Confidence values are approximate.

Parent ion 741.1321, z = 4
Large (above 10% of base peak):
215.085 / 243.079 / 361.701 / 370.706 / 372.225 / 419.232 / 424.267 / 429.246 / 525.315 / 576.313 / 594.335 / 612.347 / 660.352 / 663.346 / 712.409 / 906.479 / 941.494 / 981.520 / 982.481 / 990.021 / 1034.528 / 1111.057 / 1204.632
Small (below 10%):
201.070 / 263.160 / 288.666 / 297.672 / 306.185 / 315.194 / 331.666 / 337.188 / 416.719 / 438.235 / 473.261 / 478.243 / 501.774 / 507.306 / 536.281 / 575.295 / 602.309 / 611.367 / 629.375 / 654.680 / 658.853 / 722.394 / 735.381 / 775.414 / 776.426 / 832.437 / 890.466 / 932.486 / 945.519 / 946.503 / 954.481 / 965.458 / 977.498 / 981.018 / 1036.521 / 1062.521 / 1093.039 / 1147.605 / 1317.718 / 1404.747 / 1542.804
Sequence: RPAVTSLPC[Carbamidomethyl]PPAATHSLGLGSNLSFGPGAK selected as M+1, 90%
Formula: C130H210N38O39S; Monoisotopic mass: 2959.5338 Da; Share of listed intensity explained: 60%; Bonds covered: 17 of 29; Protein: Protein FAM90A12 (FAM90A12, A8MX19); Position in protein: 262-291; Species: Homo sapiens; Order taken from the database: R1-V4, L7-C9, P11-H15, P27-K30
Fragment matches:
* 372.225 = y4
* 429.246 = y5
* 576.313 = y6
* 663.346 = y7
* 776.426 = y8
* 890.466 = y9
* 977.498 = y10
* 1034.528 = y11
* 1147.605 = y12
* 1204.632 = y13
* 1317.718 = y14
* 1404.747 = y15
* 941.494 = y20^2
* 990.021 = y21^2
* 660.352 = y21^3
* 424.267 = b4
* 525.315 = b5
* 263.160 = b5^2
* 612.347 = b6
* 932.486 = y20-H2O^2
* 981.018 = y21-H2O^2
* 507.306 = b5-H2O
* 594.335 = b6-H2O
* 297.672 = b6-H2O^2
* 337.188 = internal PPAA
* 438.235 = internal PPAAT
* 478.243 = internal PAATH
* 575.295 = internal PPAATH
* 981.520 = y21-H2O^2 isotope

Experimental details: Derived from Homo sapiens. Proteolysis: trypsin. How were the ions fragmented? By HCD.